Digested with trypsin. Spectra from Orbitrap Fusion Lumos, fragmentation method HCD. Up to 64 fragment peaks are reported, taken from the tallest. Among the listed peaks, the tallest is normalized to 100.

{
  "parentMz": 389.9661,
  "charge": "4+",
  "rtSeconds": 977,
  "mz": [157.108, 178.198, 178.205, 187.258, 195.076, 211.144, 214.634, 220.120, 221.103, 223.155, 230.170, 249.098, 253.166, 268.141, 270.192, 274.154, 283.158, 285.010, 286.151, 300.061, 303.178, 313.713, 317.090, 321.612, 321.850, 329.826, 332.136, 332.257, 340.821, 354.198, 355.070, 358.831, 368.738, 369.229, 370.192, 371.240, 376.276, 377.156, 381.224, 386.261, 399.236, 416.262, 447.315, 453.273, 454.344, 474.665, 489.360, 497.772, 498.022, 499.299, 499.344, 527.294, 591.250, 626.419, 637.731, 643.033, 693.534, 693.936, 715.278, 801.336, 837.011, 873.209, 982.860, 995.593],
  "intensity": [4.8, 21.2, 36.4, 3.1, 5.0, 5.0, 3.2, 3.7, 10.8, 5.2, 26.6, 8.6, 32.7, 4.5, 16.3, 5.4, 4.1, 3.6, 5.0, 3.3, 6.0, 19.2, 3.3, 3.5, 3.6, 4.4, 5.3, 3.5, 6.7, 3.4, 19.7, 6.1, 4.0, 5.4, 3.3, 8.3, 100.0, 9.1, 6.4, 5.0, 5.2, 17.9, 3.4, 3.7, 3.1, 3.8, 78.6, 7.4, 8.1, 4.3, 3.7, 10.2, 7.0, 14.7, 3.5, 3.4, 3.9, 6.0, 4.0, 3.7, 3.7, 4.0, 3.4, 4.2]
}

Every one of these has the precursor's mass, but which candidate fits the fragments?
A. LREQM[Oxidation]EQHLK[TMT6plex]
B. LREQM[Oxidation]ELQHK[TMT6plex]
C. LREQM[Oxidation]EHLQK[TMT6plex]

Choose A, LREQM[Oxidation]EQHLK[TMT6plex]. The counts of b and y ions that match are 7 for A, 4 for B and 4 for C.

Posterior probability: 99%
Fragment assignments:
y1+ 376.276
y2+ 489.360
b2-NH3+ 253.166
whole tag 230.170
y3++ 313.713
b2+ 270.192
y3+ 626.419
b4+ 527.294
a3+ 371.240
b3-H2O+ 381.224
y4-NH3++ 369.229
b3+ 399.236
int. RE 286.151
int. RE-H2O 268.141
a4+ 499.299